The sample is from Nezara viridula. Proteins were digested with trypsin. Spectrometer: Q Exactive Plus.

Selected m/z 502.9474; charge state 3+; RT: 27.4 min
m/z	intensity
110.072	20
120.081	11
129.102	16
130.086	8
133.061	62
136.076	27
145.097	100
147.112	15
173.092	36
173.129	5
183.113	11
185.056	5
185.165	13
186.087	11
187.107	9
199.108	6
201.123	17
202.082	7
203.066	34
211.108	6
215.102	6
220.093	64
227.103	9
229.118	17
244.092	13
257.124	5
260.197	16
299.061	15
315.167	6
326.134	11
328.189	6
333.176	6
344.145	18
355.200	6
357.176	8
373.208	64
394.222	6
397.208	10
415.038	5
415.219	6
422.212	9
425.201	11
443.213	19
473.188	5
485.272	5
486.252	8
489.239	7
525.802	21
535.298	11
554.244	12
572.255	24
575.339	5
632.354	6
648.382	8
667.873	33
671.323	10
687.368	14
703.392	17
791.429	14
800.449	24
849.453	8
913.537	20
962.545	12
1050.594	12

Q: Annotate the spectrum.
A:
  147.112 y1 +K
  373.208 y3 +PE
  187.107 y3++
  687.368 y6 +SNI
  800.449 y7 +L
  913.537 y8 +L
  1050.594 y9 +H
  525.802 y9++
  575.339 y10++ +V
  632.354 y11++ +N
  667.873 y12++ +A
  703.392 y13++ +A
  173.092 b2 +TA
  129.102 y1-H2O
  130.086 y1-NH3
  355.200 y3-H2O
  145.097 a2
  257.124 int AAN
  315.167 int LSN
  422.212 int ANVH
  110.072 immonium H

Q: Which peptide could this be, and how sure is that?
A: TAANVHLLSNIPEK, probability 99%

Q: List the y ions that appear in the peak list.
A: y1, y3, y6, y7, y8, y9, y10, y11, y12 and y13.

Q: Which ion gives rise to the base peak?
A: Identity of m/z 145.097: a2 - the first 2 residues (TA), charge 1+, minus CO.